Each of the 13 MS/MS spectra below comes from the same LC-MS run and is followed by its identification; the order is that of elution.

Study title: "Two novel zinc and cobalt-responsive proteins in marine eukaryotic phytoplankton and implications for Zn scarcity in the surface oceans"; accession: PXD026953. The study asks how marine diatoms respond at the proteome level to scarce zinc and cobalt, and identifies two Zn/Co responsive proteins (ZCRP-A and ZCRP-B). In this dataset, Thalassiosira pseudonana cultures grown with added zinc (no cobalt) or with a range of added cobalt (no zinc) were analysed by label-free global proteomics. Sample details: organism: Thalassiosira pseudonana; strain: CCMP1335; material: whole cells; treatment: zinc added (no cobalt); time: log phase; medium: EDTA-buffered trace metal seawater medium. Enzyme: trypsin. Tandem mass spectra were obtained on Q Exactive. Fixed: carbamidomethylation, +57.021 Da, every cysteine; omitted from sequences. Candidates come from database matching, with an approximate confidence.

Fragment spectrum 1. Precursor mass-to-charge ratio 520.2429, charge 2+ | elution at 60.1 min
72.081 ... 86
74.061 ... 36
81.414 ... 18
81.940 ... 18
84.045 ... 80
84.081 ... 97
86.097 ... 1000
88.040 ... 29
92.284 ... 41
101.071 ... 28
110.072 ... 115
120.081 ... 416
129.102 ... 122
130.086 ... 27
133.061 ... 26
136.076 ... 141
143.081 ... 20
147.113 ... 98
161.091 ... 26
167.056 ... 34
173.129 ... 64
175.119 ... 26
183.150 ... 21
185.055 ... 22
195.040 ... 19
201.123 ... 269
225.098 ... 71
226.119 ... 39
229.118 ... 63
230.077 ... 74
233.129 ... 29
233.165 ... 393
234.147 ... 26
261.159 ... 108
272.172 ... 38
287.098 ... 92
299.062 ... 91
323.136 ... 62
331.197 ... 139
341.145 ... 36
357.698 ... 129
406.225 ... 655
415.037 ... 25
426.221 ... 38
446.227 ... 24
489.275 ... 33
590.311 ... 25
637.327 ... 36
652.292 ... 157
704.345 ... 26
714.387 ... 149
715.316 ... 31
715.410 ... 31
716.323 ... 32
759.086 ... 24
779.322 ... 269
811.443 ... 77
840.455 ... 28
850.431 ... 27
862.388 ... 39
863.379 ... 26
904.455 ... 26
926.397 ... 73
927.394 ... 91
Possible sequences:
  IFGEM[+15.9949]DPSK	99%
Mass error: +2.0 ppm
From protein: Glyceraldehyde-3-phosphate dehydrogenase (gapC3, B8C247)
Identified fragments:
mz,ion
147.113,y1
234.147,y2
331.197,y3
446.227,y4
779.322,y7
926.397,y8
261.159,b2
129.102,y1-H2O
130.086,y1-NH3
862.388,y8-CH4SO
233.165,a2
84.045,imm(E-H2O)
84.081,imm(K-NH3)
86.097,imm(L/I)
88.040,imm(D)
120.081,imm(F)

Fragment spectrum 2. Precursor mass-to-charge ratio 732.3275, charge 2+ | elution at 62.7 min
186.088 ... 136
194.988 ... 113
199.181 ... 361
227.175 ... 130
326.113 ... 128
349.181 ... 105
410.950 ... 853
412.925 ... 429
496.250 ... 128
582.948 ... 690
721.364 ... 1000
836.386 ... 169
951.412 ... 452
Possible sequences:
  ANNNVDDPGAFSSR	90%
Mass error: -2.2 ppm
From protein: TNase-like domain-containing protein (THAPSDRAFT_20637, B8BT62)
Identified fragments:
mz,ion
349.181,y3
496.250,y4
721.364,y7
836.386,y8
951.412,y9
186.088,b2

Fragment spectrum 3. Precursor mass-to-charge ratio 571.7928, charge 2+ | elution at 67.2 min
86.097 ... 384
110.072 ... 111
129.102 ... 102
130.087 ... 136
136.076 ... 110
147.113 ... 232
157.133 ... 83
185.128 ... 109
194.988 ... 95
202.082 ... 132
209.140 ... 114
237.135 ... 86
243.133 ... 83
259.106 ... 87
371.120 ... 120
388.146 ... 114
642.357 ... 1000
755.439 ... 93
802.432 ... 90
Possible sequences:
  SNGEIPEGAIR	90%
Mass error: -1.5 ppm
From protein: 4-hydroxy-3-methylbut-2-en-1-yl diphosphate synthase (ferredoxin), chloroplastic (GcpE, B8C7D5)
Identified fragments:
mz,ion
642.357,y6
755.439,y7
202.082,b2
259.106,b3
388.146,b4
371.120,b4-NH3
157.133,int(AI-CO)
185.128,int(AI)
243.133,int(EI)
86.097,imm(L/I)

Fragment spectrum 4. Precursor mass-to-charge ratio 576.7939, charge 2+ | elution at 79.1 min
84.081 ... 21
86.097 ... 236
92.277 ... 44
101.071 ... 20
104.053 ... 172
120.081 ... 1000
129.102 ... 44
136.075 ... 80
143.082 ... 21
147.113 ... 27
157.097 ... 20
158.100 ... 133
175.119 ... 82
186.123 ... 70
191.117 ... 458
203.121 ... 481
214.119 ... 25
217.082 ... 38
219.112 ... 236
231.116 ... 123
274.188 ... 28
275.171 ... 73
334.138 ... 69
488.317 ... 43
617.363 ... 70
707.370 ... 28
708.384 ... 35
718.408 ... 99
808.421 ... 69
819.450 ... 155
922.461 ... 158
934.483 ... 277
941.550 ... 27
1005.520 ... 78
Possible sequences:
  FADTTETIVR	90%
Mass error: -7.8 ppm
From protein: Ketol-acid reductoisomerase, chloroplastic (THAPSDRAFT_23228, B8C486)
Identified fragments:
mz,ion
175.119,y1
274.188,y2
488.317,y4
617.363,y5
718.408,y6
819.450,y7
934.483,y8
1005.520,y9
219.112,b2
334.138,b3
191.117,a2
217.082,int(DT)
86.097,imm(L/I)
120.081,imm(F)

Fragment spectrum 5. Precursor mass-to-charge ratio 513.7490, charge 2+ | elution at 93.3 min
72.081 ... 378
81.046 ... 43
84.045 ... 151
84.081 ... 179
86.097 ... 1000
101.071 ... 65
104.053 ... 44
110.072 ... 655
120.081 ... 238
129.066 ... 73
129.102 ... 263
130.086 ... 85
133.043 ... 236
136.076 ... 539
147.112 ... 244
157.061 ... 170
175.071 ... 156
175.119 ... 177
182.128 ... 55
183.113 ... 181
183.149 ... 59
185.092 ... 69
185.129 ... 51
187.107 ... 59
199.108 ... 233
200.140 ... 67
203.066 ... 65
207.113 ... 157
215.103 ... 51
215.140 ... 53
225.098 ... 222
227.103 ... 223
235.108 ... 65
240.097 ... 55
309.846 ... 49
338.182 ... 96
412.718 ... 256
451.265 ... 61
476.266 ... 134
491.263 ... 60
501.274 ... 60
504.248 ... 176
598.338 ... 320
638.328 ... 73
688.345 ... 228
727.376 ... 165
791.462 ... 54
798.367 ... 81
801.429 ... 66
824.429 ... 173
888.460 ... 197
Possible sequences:
  SDPEFLYR	99%
Mass error: +1.6 ppm
Identified fragments:
mz,ion
175.119,y1
338.182,y2
451.265,y3
598.338,y4
727.376,y5
824.429,y6
412.718,y6^2
203.066,b2
175.071,a2
84.045,imm(E-H2O)
86.097,imm(L/I)
120.081,imm(F)
136.076,imm(Y)

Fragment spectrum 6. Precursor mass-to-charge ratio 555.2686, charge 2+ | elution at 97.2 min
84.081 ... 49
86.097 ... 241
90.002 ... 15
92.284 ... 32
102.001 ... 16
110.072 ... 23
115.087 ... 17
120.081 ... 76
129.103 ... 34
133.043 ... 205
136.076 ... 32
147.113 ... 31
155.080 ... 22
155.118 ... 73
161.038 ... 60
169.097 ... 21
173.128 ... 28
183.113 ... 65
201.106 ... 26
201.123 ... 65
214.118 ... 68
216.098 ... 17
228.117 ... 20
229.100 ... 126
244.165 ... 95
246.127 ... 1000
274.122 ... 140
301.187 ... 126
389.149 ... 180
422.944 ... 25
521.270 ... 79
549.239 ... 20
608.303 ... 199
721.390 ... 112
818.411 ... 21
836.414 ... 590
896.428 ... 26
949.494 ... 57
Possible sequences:
  CLDLSGYGPK	99%
Mass error: +0.3 ppm
Identified fragments:
mz,ion
147.113,y1
244.165,y2
301.187,y3
521.270,y5
608.303,y6
721.390,y7
836.414,y8
949.494,y9
274.122,b2
389.149,b3
129.103,y1-H2O
818.411,y8-H2O
133.043,a1
246.127,a2
155.080,int(GP)
173.128,int(LS-CO)
183.113,int(LS-H2O)
201.123,int(LS)
84.081,imm(K-NH3)
86.097,imm(L/I)
136.076,imm(Y)

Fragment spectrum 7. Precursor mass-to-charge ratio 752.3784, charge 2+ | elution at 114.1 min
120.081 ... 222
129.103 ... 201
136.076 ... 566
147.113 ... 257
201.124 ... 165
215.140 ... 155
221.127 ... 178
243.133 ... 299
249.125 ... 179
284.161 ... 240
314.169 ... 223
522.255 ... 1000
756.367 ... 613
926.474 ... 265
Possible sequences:
  LSTFEGIPHPYDK	90%
Mass error: +1.1 ppm
Identified fragments:
mz,ion
147.113,y1
522.255,y4
756.367,y6
926.474,y8
201.124,b2
129.103,y1-H2O
284.161,b3-H2O
221.127,int(TF-CO)
249.125,int(TF)
120.081,imm(F)
136.076,imm(Y)

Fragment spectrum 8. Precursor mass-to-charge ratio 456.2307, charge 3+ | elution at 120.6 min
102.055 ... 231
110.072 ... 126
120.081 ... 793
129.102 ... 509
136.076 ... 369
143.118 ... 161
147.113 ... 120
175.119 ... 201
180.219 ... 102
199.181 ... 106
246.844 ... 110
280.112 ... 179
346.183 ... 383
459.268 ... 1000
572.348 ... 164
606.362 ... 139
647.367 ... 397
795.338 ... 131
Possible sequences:
  KYEMNELLNGR	90%
Mass error: -0.6 ppm
From protein: Chlorophyll a-b binding protein, chloroplastic (THAPSDRAFT_bd1160, B8LE60)
Identified fragments:
mz,ion
175.119,y1
346.183,y3
459.268,y4
572.348,y5
795.338,b6
102.055,imm(E)
136.076,imm(Y)

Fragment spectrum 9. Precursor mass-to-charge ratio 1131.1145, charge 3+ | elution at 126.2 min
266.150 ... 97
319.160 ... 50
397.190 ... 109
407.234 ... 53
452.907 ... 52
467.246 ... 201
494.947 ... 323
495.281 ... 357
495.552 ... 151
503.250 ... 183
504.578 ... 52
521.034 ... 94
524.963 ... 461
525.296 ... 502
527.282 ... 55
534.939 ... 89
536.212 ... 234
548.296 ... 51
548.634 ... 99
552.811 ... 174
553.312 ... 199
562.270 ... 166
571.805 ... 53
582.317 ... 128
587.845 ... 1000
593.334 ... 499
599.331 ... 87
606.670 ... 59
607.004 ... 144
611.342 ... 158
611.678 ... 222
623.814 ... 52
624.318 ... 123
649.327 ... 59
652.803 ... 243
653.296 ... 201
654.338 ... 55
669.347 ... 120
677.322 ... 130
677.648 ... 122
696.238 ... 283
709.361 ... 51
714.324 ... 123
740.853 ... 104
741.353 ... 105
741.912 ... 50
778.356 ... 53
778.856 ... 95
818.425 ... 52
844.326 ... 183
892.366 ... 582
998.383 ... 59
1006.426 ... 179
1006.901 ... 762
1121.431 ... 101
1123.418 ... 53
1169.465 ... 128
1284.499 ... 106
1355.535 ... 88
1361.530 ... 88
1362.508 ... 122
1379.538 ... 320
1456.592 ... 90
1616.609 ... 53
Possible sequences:
  IATDMMEGNCQQPPAMCTADYNPVCGCDGK	90%
Mass error: +0.1 ppm
Identified fragments:
mz,ion
319.160,y3
536.212,y5
696.238,y6
892.366,y8
1169.465,y10
1284.499,y11
1355.535,y12
1456.592,y13
1616.609,y14
1006.901,y18^2
1123.418,b10
1379.538,b12
998.383,y18-NH3^2
1361.530,b12-H2O
1362.508,b12-NH3
266.150,int(PPA)
397.190,int(PPAM)

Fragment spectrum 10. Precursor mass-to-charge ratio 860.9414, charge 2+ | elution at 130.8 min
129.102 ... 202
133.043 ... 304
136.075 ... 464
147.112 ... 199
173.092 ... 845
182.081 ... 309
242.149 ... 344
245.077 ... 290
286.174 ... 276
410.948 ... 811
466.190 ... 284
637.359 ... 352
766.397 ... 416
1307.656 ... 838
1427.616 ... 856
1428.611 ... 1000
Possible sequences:
  TAIQNDQALETEFIK	90%
Mass error: +0.2 ppm
From protein: Mg-protoporphyrin IX chelatase (chlI, A0T0S0)
Identified fragments:
mz,ion
147.112,y1
637.359,y5
766.397,y6
1307.656,y11
173.092,b2
286.174,b3
129.102,y1-H2O

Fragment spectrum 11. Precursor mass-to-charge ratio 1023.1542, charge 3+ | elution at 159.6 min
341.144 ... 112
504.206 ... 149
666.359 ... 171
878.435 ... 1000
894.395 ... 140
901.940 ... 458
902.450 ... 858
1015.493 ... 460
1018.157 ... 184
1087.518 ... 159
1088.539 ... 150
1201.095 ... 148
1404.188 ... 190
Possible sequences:
  YPENYNIEELPAAGQSYIHPDTYVQR	90%
Mass error: +1.6 ppm
From protein: Chitin-binding type-1 domain-containing protein (THAPS_12594, B5YLV4)
Identified fragments:
mz,ion
666.359,y5
878.435,y7
1015.493,y8
901.940,y16^2
1087.518,y19^2
1201.095,y21^2
1404.188,y24^2
504.206,b4
894.395,b7
341.144,int(PEN)

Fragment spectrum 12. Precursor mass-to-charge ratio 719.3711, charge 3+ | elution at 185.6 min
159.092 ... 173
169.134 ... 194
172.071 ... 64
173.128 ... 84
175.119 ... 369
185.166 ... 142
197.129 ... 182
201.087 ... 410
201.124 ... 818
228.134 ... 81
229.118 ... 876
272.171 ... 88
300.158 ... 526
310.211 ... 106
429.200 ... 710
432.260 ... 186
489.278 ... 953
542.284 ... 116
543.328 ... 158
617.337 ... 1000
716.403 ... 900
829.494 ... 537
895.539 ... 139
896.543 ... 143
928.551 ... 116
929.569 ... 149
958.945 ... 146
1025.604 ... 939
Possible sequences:
  DLAEIWDNSSPVIVQGGSLR	99%
Mass error: +0.2 ppm
Identified fragments:
mz,ion
175.119,y1
432.260,y4
489.278,y5
617.337,y6
716.403,y7
829.494,y8
928.551,y9
1025.604,y10
229.118,b2
300.158,b3
429.200,b4
542.284,b5
201.124,a2
169.134,int(PV-CO)
197.129,int(PV)
201.087,int(AE)
228.134,int(VQ)
310.211,int(PVI)
159.092,imm(W)

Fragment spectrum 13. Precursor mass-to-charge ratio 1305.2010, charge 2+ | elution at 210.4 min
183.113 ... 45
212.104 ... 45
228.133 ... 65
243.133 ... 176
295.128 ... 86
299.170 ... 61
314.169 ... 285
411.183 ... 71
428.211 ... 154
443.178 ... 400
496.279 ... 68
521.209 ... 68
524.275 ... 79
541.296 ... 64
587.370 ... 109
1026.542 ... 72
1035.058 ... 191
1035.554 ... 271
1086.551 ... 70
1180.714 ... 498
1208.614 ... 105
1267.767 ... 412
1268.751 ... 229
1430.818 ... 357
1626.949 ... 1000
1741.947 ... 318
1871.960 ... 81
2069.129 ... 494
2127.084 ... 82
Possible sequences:
  LEALNPTEDPVYSPLLNGVWILR	90%
Mass error: -1.0 ppm
From protein: phosphatidyl-N-methylethanolamine N-methyltransferase (THAPS_6817, B5YMK1)
Identified fragments:
mz,ion
587.370,y4
1180.714,y10
1267.767,y11
1430.818,y12
1626.949,y14
1741.947,y15
2069.129,y18
1035.058,y18^2
243.133,b2
314.169,b3
541.296,b5
1026.542,y18-NH3^2
524.275,b5-NH3
212.104,int(NP)
228.133,int(LN)
299.170,int(ALN)
428.211,int(EALN)
443.178,int(PTED)
1035.554,y18^2 M+1